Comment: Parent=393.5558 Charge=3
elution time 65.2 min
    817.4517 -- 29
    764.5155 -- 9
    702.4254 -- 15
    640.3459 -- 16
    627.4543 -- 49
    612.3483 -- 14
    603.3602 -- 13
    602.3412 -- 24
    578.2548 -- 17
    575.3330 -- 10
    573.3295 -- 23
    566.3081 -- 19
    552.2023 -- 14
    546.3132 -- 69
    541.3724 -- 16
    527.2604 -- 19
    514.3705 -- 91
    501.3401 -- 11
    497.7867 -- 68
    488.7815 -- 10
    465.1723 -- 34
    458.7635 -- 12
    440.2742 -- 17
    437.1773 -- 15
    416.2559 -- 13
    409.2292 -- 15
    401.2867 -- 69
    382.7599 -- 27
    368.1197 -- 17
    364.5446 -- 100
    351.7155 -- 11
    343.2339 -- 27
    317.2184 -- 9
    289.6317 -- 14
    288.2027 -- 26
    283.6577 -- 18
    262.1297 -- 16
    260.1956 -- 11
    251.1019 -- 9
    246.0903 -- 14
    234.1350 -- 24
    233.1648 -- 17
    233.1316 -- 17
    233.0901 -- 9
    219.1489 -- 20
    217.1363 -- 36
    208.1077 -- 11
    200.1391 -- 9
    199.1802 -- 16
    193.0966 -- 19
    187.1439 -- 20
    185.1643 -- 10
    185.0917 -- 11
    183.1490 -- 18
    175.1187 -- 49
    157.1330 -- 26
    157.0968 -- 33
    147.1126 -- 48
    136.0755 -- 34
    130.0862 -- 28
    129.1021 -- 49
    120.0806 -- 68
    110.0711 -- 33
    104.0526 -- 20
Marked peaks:
ion	m/z
y1 +R	175.1187
y2 +L	288.2027
y3 +L	401.2867
y4 +L	514.3705
y5 +L	627.4543
y6 +H	764.5155
y6(2+)	382.7599
y7(2+) +D	440.2742
y8(2+) +D	497.7867
y9(2+) +P	546.3132
y9(3+)	364.5446
b2 +SP	185.0917
b5 +DDH	552.2023
y8-18(2+)	488.7815
a2	157.0968
DDH internal	368.1197
PDDH internal	465.1723
PDDHL internal	578.2548
Imm-H	110.0711
Peptide call: SPDDHLLLLR [very high]
PTMs: none
Formula: C52H87N15O16
Calculated mass: 1177.6455 Da
Matched intensity: 45%
Cleavages seen: 9 of 9
Precursor neutral mass: 1177.646 Da
Order not fixed by the main ion series: none

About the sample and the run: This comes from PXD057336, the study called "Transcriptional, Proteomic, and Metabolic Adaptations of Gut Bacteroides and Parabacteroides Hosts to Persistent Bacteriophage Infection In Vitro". Peptides were generated by digestion with trypsin. Run on Orbitrap Exploris 480, fragmented with HCD.